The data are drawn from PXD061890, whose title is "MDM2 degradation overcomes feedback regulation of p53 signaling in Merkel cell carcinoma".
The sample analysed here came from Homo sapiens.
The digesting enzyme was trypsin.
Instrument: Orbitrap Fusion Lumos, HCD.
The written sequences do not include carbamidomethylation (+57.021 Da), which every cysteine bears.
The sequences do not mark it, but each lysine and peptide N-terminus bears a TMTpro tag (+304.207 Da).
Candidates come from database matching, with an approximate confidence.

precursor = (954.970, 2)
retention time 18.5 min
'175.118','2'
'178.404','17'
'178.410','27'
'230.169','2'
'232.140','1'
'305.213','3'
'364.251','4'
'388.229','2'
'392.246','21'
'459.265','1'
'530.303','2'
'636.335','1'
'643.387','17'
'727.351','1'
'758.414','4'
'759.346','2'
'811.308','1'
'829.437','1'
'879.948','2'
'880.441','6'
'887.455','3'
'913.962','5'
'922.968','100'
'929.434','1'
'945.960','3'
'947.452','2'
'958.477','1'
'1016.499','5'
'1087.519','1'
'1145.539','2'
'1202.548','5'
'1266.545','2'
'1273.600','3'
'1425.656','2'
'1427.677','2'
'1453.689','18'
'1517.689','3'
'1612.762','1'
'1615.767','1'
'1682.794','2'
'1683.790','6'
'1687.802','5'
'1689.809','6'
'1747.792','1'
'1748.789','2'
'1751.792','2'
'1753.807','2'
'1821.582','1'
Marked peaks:
y1 +R 175.12
y2 +G 232.14
y4 +GV 388.23
y5 +A 459.27
y6 +A 530.30
y7 +L 643.39
y8 +D 758.41
y9 +E 887.46
y10 +E 1016.50
y11 +E 1145.54
y12 +Q 1273.60
y14 +PM(+15.99) 1517.69
y14++ 759.35
b1 +S 392.25
b3 +PM(+15.99) 636.34
b8 1266.55
y14-CH4SO 1453.69
y14-CH4SO++ 727.35
b5-CH4SO 829.44
b6-CH4SO 958.48
b7-CH4SO 1087.52
b8-CH4SO 1202.55
a1 364.25
precursor-CH4SO++ 922.97
precursor-H2O++ 945.96
cleaved tag 305.21
Proposed peptide: SPM(+15.99)QEEEDLAAGVGR
Reliability: 99%
Mods: oxidation on M3
Chemical formula: C72[13C]7H130N20[15N]2O30S
Intensity explained: 68%
Cleavages seen: 12 of 14
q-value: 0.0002
Species: Homo sapiens
Stretches of unproven order: P2-M3, G12-V13